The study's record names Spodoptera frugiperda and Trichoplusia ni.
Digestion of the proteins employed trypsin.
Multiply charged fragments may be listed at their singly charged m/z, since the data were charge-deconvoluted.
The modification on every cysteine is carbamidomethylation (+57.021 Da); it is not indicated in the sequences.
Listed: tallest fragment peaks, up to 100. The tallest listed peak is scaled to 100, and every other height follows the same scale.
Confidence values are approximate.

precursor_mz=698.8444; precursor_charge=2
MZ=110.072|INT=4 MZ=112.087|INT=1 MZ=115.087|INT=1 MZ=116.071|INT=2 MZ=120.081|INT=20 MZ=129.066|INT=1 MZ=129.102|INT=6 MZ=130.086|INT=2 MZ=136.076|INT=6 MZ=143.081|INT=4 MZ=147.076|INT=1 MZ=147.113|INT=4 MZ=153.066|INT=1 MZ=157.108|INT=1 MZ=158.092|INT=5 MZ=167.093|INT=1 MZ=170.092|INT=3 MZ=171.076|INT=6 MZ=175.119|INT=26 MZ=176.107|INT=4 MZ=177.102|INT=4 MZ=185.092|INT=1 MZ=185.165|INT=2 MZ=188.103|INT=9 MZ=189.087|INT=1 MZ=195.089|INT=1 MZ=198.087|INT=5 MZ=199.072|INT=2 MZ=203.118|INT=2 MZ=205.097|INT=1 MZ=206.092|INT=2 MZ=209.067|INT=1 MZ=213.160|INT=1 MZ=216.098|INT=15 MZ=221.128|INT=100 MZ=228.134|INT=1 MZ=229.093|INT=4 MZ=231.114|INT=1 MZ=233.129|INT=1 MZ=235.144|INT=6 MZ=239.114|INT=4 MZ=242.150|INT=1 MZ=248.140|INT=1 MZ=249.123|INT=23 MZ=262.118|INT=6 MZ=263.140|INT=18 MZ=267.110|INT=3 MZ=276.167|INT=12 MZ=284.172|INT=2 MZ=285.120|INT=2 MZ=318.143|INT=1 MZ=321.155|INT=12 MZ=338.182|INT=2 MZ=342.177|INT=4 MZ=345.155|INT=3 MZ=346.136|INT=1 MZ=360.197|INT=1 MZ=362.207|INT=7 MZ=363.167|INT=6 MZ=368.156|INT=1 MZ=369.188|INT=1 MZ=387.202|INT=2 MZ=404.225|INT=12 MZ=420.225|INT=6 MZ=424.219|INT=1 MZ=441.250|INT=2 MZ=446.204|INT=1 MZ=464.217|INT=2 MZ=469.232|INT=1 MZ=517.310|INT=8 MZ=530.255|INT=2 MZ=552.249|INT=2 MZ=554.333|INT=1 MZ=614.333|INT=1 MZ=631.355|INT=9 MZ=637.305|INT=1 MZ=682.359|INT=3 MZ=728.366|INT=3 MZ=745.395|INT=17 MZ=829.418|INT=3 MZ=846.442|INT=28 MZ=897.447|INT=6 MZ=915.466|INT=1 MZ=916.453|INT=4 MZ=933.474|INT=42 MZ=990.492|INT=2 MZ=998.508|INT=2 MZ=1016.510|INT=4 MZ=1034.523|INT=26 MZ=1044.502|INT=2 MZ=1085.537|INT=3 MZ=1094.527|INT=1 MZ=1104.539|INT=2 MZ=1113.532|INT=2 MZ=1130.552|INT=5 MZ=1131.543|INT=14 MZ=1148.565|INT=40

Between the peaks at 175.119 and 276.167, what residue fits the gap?
The difference is 101.048, which corresponds to threonine (T), residue mass 101.048.

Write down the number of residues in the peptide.
Length: 12 residues.

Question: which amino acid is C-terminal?
Residue: arginine (R).

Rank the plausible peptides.
TFNTSTNNLQTR
Match confidence: secure, 99%

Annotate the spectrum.
imm. R-NH3	112.09
imm. F	120.08
y1-H2O	157.11
y1-NH3	158.09
internal TS-H2O	171.08
y1	175.12
internal NT-CO	188.10
internal TS	189.09
internal NT-H2O	198.09
internal NT	216.10
a2	221.13
internal NL	228.13
internal NN	229.09
b2-H2O	231.11
internal LQ	242.15
b2	249.12
internal FN	262.12
y2	276.17
internal NNL	342.18
b3-H2O	345.16
b3-NH3	346.14
b3	363.17
y3-NH3	387.20
y3	404.23
b4-H2O	446.20
b4	464.22
y4	517.31
y5	631.36
y6-NH3	728.37
y6	745.40
y7-NH3	829.42
y7	846.44
y8-H2O	915.47
y8-NH3	916.45
y8	933.47
y9-H2O	1016.51
y9	1034.52
y10-H2O	1130.55
y10-NH3	1131.54
y10	1148.57

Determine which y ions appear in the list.
y1, y2, y3, y4, y5, y6, y7, y8, y9 and y10.

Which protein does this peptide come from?
Transcription initiation factor TFIID subunit 6 (SFRICE_005993, A0A2H1VC13, Spodoptera frugiperda), residues 329 to 340; it is shared, with other genes numbering 2.